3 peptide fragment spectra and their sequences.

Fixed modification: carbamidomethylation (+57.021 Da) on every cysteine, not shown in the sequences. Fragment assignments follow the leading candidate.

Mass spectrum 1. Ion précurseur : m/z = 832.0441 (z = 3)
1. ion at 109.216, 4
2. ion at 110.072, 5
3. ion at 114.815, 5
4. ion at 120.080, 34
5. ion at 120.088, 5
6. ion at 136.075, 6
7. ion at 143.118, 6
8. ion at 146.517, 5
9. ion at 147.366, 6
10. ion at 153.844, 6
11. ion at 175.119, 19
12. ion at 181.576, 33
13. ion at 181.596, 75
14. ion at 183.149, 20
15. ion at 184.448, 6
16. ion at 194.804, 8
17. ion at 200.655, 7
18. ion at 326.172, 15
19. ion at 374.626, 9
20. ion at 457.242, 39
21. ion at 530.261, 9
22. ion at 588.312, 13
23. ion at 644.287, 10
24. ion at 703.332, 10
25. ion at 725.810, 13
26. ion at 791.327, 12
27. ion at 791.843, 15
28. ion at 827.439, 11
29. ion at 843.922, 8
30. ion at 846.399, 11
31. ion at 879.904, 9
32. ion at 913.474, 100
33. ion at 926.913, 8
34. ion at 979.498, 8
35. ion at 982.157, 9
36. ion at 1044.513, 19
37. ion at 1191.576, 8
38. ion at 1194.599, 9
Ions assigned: 175.119 -> y1+ +R, 588.312 -> y5+, 703.332 -> y6+ +D, 913.474 -> y8+ +PL, 457.242 -> y8++, 1044.513 -> y9+ +M, 1191.576 -> y10+ +F, 530.261 -> b5+, 326.172 -> internal PLD, 120.080 -> immonium F
Proposed sequence: TNTNVNCPIECFMPLDVQADR [very likely, 90%]
Chemical formula: C103H164N30O36S3
Source protein: Fibronectin (FN1, P02751)
Position in protein: 2452-2472
Order taken from the database: T1-V5, N6-C11, P14-L15, V17-D20

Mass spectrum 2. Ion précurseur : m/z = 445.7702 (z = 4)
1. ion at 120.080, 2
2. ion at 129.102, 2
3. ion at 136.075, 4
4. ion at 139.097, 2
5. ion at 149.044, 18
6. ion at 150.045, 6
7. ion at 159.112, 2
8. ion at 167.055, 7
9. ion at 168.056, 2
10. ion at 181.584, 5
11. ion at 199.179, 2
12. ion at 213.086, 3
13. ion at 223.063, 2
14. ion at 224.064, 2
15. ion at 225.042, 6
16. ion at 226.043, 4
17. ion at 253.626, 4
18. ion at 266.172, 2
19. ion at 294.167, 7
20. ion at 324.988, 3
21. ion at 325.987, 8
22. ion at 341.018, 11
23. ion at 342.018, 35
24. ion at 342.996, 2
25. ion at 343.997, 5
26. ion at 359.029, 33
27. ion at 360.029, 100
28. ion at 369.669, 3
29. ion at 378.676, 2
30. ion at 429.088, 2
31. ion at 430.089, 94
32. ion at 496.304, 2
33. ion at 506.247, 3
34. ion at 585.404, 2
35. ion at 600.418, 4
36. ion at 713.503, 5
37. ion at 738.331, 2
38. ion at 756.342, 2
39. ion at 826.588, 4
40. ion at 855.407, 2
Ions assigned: 600.418 -> y5+, 713.503 -> y6+ +L, 826.588 -> y7+ +L, 496.304 -> y13+++, 294.167 -> b2+ +RH, 506.247 -> b4+ +PD, 253.626 -> b4++, 756.342 -> b6+ +YS, 378.676 -> b6++, 855.407 -> b7+ +V, 129.102 -> y1-H2O+, 738.331 -> b6-H2O+, 369.669 -> b6-H2O++, 266.172 -> a2+, 136.075 -> immonium Y
Proposed sequence: RHPDYSVVLLLRLAK [very likely, 90%]
Chemical formula: C82H138N24O20
Source protein: Albumin (ALB, P02768)
Position in protein: 361-375
Order taken from the database: R1-H2, P3-D4, Y5-S6, L11-K15

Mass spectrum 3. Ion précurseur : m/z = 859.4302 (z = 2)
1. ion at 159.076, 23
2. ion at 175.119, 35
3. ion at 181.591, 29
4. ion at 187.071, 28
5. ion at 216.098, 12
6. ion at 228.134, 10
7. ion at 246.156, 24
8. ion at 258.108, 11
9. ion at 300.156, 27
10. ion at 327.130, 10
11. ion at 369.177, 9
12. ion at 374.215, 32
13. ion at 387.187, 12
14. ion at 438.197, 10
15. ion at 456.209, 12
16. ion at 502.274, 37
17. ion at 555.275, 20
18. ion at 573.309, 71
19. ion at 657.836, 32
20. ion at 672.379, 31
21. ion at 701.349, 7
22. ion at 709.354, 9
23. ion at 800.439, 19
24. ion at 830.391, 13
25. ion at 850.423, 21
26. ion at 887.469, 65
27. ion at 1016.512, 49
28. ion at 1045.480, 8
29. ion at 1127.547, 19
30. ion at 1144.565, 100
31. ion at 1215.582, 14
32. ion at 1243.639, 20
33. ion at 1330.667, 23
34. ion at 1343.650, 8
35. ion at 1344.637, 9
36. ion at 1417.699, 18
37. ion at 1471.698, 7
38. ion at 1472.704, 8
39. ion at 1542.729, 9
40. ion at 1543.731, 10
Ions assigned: 175.119 -> y1+ +R, 246.156 -> y2+ +A, 374.215 -> y3+ +Q, 502.274 -> y4+ +Q, 573.309 -> y5+ +A, 672.379 -> y6+ +V, 800.439 -> y7+ +Q, 887.469 -> y8+ +S, 1016.512 -> y9+ +E, 1243.639 -> y11+ +VQ, 1330.667 -> y12+ +S, 1417.699 -> y13+ +S, 709.354 -> y13++, 187.071 -> b2+ +DA, 300.156 -> b3+ +L, 387.187 -> b4+ +S, 701.349 -> b7+ +SVQ, 830.391 -> b8+ +E, 1045.480 -> b10+ +SQ, 1215.582 -> b12+ +VA, 1343.650 -> b13+ +Q, 1471.698 -> b14+ +Q, 1542.729 -> b15+ +A, 1127.547 -> y10-NH3+, 369.177 -> b4-H2O+, 456.209 -> b5-H2O+, 555.275 -> b6-H2O+, 159.076 -> a2+, 850.423 -> prec-NH3++, 216.098 -> internal SQ, 228.134 -> internal VQ, 258.108 -> internal QE, 1472.704 -> b14+ isotope, 1543.731 -> b15+ isotope
Proposed sequence: DALSSVQESQVAQQAR isolated at M+1 [very likely, 90%]
Chemical formula: C69H117N23O28
Order taken from the database: D1-A2, V6-Q7

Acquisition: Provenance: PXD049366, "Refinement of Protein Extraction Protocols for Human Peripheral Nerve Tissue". The sample originates from Homo sapiens. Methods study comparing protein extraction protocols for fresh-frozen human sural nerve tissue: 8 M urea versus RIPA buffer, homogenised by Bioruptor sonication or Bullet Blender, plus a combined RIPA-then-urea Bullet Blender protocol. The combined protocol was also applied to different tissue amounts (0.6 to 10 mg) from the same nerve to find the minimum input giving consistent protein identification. Proteolysis: trypsin. Tandem mass spectra were obtained on Orbitrap Eclipse by means of HCD fragmentation.